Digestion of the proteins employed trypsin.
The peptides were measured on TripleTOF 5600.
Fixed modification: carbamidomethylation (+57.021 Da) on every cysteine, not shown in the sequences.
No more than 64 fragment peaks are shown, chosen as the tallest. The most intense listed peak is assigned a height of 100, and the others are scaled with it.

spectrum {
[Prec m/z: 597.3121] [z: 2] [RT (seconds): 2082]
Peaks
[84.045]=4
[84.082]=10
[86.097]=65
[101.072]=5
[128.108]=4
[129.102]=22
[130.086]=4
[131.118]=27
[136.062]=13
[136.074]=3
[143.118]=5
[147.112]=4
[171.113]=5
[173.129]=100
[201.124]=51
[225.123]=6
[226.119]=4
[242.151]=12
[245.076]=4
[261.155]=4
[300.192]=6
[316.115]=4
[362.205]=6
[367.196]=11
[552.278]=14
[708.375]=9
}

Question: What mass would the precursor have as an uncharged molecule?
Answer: 1192.610 Da, from (m/z − 1.00728) × 2.

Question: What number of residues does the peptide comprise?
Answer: Residues: 12.

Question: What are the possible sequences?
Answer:
1. TVVADGVGQGYK (99%)

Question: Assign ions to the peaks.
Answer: 84.045 = Q-17 immonium, 84.082 = K-17 immonium, 101.072 = Q immonium, 129.102 = y_1-18, 130.086 = y_1-17, 136.074 = Y immonium, 143.118 = internal VA-28, 147.112 = y_1, 171.113 = internal VA, 173.129 = a_2, 201.124 = b_2, 300.192 = b_3, 367.196 = y_3, 552.278 = y_5, 708.375 = y_7

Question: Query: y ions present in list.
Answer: y1, y3, y5 and y7.

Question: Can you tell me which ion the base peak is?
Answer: The signal at m/z 173.129 corresponds to a_2, namely the first 2 residues (TV), charge 1+, minus CO.

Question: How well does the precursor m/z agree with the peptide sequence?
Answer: The calculated value is m/z 597.3117, and the resulting error is +0.7 ppm.